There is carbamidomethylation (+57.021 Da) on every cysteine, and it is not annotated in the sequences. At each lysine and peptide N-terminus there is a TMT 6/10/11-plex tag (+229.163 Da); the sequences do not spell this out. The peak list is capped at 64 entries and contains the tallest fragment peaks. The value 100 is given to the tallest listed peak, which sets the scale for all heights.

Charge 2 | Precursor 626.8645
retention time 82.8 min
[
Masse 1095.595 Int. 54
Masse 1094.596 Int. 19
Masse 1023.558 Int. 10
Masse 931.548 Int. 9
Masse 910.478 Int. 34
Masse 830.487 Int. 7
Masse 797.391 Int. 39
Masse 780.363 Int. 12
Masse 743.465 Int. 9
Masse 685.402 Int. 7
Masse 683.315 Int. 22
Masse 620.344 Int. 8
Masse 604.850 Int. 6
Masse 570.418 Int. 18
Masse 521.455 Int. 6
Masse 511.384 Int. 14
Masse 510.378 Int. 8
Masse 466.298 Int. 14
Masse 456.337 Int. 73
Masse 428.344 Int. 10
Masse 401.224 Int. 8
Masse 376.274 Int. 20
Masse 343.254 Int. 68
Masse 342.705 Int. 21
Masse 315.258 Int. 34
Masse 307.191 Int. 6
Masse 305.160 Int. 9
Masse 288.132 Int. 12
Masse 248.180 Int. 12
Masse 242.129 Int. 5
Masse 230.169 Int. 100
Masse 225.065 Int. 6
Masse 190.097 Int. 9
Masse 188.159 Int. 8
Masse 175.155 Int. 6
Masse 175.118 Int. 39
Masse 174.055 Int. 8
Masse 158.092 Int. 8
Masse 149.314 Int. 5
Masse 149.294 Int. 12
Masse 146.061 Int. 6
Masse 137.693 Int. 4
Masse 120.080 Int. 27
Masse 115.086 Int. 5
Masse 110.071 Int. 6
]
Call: ILPW[Trp->Kynurenin]STFR
Confidence in the match: 0.90
Calculated mass: 1251.7178 Da; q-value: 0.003; Measured neutral mass: 1251.714 Da; Residues whose order the peaks leave open: P3-W4
What each peak is:
[
Masse 1095.595 Int. 54 <?>
Masse 1094.596 Int. 19 <?>
Masse 1023.558 Int. 10 <?>
Masse 931.548 Int. 9 <b6>
Masse 910.478 Int. 34 <y7>
Masse 830.487 Int. 7 <b5>
Masse 797.391 Int. 39 <y6>
Masse 780.363 Int. 12 <y6-NH3>
Masse 743.465 Int. 9 <b4>
Masse 685.402 Int. 7 <?>
Masse 683.315 Int. 22 <y5-NH3>
Masse 620.344 Int. 8 <?>
Masse 604.850 Int. 6 <?>
Masse 570.418 Int. 18 <?>
Masse 521.455 Int. 6 <?>
Masse 511.384 Int. 14 <?>
Masse 510.378 Int. 8 <?>
Masse 466.298 Int. 14 <?>
Masse 456.337 Int. 73 <b2>
Masse 428.344 Int. 10 <a2>
Masse 401.224 Int. 8 <?>
Masse 376.274 Int. 20 <?>
Masse 343.254 Int. 68 <b1>
Masse 342.705 Int. 21 <?>
Masse 315.258 Int. 34 <a1>
Masse 307.191 Int. 6 <?>
Masse 305.160 Int. 9 <y2-NH3>
Masse 288.132 Int. 12 <int PW[Trp->Kynurenin]>
Masse 248.180 Int. 12 <?>
Masse 242.129 Int. 5 <?>
Masse 230.169 Int. 100 <cleaved tag>
Masse 225.065 Int. 6 <?>
Masse 190.097 Int. 9 <?>
Masse 188.159 Int. 8 <?>
Masse 175.155 Int. 6 <?>
Masse 175.118 Int. 39 <y1>
Masse 174.055 Int. 8 <?>
Masse 158.092 Int. 8 <y1-NH3>
Masse 149.314 Int. 5 <?>
Masse 149.294 Int. 12 <?>
Masse 146.061 Int. 6 <?>
Masse 137.693 Int. 4 <?>
Masse 120.080 Int. 27 <imm. F>
Masse 115.086 Int. 5 <?>
Masse 110.071 Int. 6 <?>
]

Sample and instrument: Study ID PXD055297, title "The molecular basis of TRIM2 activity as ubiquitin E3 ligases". Species listed for the study: Homo sapiens and Mus musculus. Sample conditions: method: TMT isobaric labelling, high pH reversed-phase fractionation, nanoLC-MS/MS DDA; fraction: fraction 7. The protease here was trypsin. Tandem mass spectra were obtained by HCD.